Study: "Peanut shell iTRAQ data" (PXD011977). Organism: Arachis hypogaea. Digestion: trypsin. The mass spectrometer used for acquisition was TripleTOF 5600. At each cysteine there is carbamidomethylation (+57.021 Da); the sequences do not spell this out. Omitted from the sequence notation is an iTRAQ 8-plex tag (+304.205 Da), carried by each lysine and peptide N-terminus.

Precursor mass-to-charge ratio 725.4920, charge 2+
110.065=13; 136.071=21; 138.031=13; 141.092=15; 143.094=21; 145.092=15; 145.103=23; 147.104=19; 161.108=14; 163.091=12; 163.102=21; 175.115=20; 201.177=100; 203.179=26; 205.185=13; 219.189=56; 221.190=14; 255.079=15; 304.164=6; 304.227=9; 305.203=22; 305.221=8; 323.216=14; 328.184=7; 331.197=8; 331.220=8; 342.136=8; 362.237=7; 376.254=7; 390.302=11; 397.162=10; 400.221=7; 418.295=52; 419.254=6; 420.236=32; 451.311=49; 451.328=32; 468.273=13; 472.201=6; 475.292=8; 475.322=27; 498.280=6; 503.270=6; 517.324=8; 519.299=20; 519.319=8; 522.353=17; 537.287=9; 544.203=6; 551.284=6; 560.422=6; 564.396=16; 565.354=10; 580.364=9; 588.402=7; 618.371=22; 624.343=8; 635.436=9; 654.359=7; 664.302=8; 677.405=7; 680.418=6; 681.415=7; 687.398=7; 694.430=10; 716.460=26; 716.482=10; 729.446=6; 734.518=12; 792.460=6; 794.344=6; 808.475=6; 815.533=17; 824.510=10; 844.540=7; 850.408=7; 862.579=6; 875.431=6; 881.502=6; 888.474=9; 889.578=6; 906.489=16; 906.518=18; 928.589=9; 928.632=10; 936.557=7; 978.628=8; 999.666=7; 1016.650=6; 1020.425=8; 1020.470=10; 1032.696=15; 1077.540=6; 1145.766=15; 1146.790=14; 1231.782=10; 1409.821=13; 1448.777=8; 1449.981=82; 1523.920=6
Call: LGLQVIAK
Est. probability: 99%
Next best: -
Mods: only the fixed ones
Chemical formula: C53[13C]14H120N16[15N]2O16
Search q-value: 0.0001
Protein's organism: Arachis hypogaea
Peak assignments: b1 at 418.295; y1 at 451.311; b2 at 475.322; b4 at 716.460; b5 at 815.533; y2 at 522.353; y4 at 734.518; a1 at 390.302; precursor-H2O++ at 716.482; y3 at 635.436; b3 at 588.402; b7 at 999.666; y5 at 862.579